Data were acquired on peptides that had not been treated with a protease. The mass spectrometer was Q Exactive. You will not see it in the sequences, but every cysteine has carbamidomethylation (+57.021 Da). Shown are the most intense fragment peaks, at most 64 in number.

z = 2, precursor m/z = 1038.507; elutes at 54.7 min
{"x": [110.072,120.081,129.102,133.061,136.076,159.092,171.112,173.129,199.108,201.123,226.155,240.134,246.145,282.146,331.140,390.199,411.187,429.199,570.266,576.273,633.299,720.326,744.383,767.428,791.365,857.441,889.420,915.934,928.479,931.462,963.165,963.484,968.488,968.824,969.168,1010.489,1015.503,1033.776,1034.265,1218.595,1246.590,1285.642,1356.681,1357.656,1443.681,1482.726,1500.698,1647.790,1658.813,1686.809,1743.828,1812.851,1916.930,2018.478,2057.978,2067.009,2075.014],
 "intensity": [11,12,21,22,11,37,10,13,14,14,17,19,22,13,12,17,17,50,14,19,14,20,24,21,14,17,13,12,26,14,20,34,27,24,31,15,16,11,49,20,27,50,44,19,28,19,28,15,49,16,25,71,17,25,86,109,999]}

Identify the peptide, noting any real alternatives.
1) PTTEPKLGSTCLASGWGSIN (confidence 99%)

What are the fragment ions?
1812.851  b(18)-H2O
429.199  b(4)
1285.642  b(12)
1658.813  a(16)
1356.681  b(13)
159.092  Imm-W
963.484  b(19)-H2O++
1743.828  b(17)
133.061  y(1)
246.145  y(2)
767.428  b(7)
720.326  y(7)
1482.726  b(15)-H2O
576.273  y(5)
390.199  y(4)
411.187  b(4)-H2O
1686.809  b(16)
1647.790  y(16)
633.299  y(6)
199.108  b(2)
791.365  y(8)
282.146  b(3)-H2O
915.934  b(18)++
331.140  internal SGW
171.112  a(2)

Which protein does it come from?
Kallikrein 1-related peptidase b22 (Klk1b22, P15948), residues 140 to 159.